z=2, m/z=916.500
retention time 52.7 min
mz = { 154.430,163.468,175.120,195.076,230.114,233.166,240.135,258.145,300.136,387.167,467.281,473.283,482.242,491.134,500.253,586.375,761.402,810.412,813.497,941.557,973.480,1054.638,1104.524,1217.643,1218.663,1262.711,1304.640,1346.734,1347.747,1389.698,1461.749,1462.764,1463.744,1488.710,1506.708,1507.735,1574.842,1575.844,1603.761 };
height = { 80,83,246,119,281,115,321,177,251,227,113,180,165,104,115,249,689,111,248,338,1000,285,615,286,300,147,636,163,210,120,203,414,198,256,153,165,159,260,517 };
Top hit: EKIDEYLQNIIAQVR
Confidence in the match: 99%
Chemical formula: C81H134N22O26; Share of listed intensity explained: 30%; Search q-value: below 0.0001; Protein match: DNA-directed RNA polymerase I subunit RPA135 (RPA135, P22138); Protein positions: 415-429; Neutral mass: 1830.985 Da
Ions assigned:
- y1, 175.120
- b2-H2O, 240.135
- b2, 258.145
- y4, 473.283
- y5, 586.375
- y7, 813.497
- y8, 941.557
- y9, 1054.638
- y11, 1346.734
- y11 isotope, 1347.747
- y12, 1461.749
- y13, 1574.842
- y13 isotope, 1575.844

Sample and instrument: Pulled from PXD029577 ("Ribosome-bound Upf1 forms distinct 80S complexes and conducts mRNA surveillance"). This sample is of Saccharomyces cerevisiae origin. The sample: method: Orbitrap Fusion Lumos, C-terminal FLAG tag dataset. Proteolytic enzyme: trypsin.